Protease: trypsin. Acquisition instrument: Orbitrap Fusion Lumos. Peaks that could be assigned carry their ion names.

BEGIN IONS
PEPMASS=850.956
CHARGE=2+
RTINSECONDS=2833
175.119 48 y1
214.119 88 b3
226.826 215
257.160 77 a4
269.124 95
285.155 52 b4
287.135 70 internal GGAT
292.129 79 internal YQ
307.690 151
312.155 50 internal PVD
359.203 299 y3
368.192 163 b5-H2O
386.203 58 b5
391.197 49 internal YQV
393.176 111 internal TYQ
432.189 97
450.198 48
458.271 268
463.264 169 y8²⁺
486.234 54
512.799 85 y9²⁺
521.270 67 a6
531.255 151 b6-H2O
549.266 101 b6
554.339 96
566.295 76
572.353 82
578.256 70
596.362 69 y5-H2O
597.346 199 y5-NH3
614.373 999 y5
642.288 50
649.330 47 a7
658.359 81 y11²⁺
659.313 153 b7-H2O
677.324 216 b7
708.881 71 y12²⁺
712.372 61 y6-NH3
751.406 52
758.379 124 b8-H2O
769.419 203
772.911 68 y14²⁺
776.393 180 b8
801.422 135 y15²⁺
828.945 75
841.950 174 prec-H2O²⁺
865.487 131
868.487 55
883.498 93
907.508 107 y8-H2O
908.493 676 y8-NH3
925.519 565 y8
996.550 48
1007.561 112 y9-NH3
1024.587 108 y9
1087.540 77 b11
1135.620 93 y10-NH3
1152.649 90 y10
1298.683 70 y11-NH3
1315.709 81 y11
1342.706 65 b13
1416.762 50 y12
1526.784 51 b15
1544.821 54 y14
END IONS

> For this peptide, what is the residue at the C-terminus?
Arginine, R.

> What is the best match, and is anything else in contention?
VGGATYQVPVDVRPSR (99%)

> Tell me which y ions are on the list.
y1, y3, y5, y8, y9, y10, y11, y12, y14 and y15.

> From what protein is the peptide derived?
Small ribosomal subunit protein uS7 (rpsG, Q6MJ12), residues 81 to 96.

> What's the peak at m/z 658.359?
m/z 658.359 represents y11²⁺, namely the last 11 residues (YQVPVDVRPSR), charge 2+.